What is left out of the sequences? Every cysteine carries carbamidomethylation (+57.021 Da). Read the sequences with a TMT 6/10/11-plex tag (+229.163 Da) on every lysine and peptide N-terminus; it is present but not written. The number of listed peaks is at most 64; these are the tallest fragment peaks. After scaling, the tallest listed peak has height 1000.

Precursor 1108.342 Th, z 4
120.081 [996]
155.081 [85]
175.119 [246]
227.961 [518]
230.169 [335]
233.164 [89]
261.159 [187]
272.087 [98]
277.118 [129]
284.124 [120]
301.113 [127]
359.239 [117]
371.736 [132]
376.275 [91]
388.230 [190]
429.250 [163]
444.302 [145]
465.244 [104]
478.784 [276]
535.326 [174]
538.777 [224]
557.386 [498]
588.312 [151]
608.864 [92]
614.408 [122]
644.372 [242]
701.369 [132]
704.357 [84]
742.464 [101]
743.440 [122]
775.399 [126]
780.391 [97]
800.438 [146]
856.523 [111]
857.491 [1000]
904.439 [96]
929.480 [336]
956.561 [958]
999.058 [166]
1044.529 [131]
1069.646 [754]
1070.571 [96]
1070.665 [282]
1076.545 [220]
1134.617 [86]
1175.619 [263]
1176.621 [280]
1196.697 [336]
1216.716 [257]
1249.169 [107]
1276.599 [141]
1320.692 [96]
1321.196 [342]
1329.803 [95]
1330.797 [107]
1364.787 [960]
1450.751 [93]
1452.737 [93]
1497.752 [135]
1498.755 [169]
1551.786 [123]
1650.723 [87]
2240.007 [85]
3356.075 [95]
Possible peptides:
1. TLLGQDVIFLSDCVGSEVEAACKDPAPGSVILLENVR: 99%
Formula: C188[13C]8H323N47[15N]2O62S2 | Theoretical neutral mass: 4429.3279 Da | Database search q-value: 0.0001 | Source protein: Phosphoglycerate kinase (Pgk, Q01604) | Position in protein: 85-121 | Taxon: Drosophila melanogaster
Explained peaks: 120.081 (imm(F)), 155.081 (int(PG)), 175.119 (y1), 230.169 (tag ion), 233.164 (int(IF-28)), 261.159 (int(IF)), 284.124 (int(DPA)), 301.113 (int(GQD)), 388.230 (y3), 444.302 (b2), 557.386 (b3), 614.408 (b4), 704.357 (int(ACKD)), 742.464 (b5), 743.440 (y6), 856.523 (y7), 857.491 (b6), 956.561 (b7), 999.058 (y16^2), 1069.646 (b8), 1134.617 (y19^2), 1196.697 (y11), 1216.716 (b9), 1320.692 (y23^2), 1329.803 (b10), 1330.797 (b10 M+1), 1364.787 (y13), 1498.755 (y26-18^2)

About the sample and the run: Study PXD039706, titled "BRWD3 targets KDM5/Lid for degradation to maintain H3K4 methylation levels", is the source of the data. In terms of species, the sample is from Drosophila melanogaster. Sample conditions: material: embryos; time: 18-24 h after egg laying; extract: anti-HA immunoprecipitation; mixed conditions: BRWD3-HA IP and Oregon-R control IP, 3 replicates each. Protease: trypsin. Instrument used: Orbitrap Fusion. Fragmentation used: HCD.